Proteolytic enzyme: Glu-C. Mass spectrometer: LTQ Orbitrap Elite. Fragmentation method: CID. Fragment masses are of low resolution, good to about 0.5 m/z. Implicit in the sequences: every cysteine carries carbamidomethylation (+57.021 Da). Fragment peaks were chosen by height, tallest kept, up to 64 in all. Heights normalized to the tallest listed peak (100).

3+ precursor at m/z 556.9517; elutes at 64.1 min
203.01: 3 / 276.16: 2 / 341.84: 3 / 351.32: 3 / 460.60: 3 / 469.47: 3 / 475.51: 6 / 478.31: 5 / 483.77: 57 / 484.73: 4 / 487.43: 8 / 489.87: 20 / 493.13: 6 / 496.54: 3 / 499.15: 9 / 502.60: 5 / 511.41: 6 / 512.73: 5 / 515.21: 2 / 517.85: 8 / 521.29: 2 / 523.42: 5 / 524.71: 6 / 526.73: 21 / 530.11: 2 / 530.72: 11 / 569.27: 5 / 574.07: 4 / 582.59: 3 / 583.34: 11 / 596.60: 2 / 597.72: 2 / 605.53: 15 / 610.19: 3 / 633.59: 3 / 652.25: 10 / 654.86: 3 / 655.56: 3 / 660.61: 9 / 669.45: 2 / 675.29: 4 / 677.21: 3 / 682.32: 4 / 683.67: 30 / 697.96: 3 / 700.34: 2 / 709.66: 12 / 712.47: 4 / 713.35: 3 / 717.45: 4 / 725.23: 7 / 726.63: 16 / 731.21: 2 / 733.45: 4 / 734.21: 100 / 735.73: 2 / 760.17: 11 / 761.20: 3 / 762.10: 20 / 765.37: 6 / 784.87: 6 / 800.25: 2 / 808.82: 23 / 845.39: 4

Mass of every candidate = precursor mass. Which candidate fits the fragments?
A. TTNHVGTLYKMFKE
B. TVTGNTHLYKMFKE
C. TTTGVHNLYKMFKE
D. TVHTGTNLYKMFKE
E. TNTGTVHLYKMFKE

Choice C (TTTGVHNLYKMFKE). The number of matched b and y ions is 11 for A, 8 for B, 13 for C, 8 for D and 10 for E.

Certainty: firm, 99%
Ion assignments: {"682.32": "y5", "845.39": "y6", "605.53": "y9^2+", "654.86": "y10^2+", "683.67": "y11^2+", "734.21": "y12^2+", "489.87": "y12^3+", "203.01": "b2", "483.77": "y12-H2O^3+"}